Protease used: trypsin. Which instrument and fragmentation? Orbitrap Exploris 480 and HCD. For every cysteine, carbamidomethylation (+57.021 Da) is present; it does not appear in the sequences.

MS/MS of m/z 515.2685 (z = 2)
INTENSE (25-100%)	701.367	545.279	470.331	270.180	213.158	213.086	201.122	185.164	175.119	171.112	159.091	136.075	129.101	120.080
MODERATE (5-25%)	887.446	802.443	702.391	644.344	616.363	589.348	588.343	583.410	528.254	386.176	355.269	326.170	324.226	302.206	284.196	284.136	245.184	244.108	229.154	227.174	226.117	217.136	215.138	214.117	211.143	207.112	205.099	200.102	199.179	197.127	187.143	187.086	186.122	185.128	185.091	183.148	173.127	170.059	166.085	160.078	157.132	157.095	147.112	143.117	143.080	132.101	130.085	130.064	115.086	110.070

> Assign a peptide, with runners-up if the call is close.
AAWGVPWSR
Confidence: high, 99%

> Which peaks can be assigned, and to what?
ion	m/z
y1	175.119
y4	545.279
y5	644.344
y6	701.367
y7	887.446
b2	143.080
b4	386.176
y4-NH3	528.254
a2	115.086
imm. W	159.091